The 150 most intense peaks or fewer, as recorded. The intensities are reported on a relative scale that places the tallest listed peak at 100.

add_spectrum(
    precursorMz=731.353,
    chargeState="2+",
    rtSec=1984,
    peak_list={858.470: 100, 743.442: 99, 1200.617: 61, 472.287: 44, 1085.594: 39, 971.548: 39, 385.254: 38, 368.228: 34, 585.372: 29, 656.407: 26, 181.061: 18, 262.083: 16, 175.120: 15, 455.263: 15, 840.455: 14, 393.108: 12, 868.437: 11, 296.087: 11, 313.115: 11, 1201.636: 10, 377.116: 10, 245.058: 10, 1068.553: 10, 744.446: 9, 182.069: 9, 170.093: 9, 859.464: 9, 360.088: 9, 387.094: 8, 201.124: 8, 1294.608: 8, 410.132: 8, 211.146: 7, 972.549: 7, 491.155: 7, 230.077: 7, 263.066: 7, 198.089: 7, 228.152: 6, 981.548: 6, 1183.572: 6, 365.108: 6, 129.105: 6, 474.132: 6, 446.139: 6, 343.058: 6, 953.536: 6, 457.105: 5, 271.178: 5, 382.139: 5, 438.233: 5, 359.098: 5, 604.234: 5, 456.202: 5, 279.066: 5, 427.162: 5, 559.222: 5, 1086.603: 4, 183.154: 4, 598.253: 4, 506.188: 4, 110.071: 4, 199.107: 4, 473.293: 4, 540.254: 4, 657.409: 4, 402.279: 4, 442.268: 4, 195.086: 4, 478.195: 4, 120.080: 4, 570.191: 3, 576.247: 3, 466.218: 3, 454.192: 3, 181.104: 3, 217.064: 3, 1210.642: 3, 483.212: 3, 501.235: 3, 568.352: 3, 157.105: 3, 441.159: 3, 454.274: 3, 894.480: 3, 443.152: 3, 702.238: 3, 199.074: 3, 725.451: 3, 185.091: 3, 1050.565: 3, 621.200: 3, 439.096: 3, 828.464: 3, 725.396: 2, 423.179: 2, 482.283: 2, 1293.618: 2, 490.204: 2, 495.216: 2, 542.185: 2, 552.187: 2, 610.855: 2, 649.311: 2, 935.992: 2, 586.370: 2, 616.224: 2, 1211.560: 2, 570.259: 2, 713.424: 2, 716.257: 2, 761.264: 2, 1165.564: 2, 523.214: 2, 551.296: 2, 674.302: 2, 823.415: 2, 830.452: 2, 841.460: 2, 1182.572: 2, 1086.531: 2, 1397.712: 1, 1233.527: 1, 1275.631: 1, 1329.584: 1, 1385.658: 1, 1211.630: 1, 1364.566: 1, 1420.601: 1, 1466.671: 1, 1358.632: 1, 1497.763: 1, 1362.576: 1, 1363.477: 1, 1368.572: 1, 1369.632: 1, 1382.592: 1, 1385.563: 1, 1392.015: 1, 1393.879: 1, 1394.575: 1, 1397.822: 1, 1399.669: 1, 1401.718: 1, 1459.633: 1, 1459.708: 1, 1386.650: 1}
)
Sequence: NM[+15.9949]DNLDSALSPLR (0.99)
Chemical formula: C59H100N18O23S
Monoisotopic mass: 1460.6929 Da
Share of listed intensity explained: 66%
Backbone bonds with an ion: 10 of 12
Order taken from the database: N1-M2, P11-L12
Ions assigned:
- y1, 175.12
- y3, 385.25
- y4, 472.29
- y5, 585.37
- y6, 656.41
- y7, 743.44
- y8, 858.47
- y9, 971.55
- y10, 1085.59
- y11, 1200.62
- b2, 262.08
- b3, 377.12
- b4, 491.16
- b5, 604.23
- y2-NH3, 271.18
- y3-NH3, 368.23
- y4-H2O, 454.27
- y4-NH3, 455.26
- y5-NH3, 568.35
- y8-H2O, 840.46
- y9-H2O, 953.54
- y10-NH3, 1068.55
- b2-CH4SO, 198.09
- b2-NH3, 245.06
- b3-CH4SO, 313.12
- b3-H2O, 359.10
- b3-NH3, 360.09
- b4-NH3, 474.13
- b6-NH3, 702.24
- a5, 576.25
- internal SP, 185.09
- internal LS, 201.12
- internal DN, 230.08
- y4 M+1, 473.29
- y5 M+1, 586.37
- y6 M+1, 657.41
- y7 M+1, 744.45
- y8-H2O M+1, 841.46
- y9 M+1, 972.55
- y10 M+1, 1086.60

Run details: Material from Oryctolagus cuniculus cuniculus was analysed. The sample: strain: paternal line R; material: spermatozoa. The peptides result from digestion with trypsin. Acquisition instrument: TripleTOF 5600.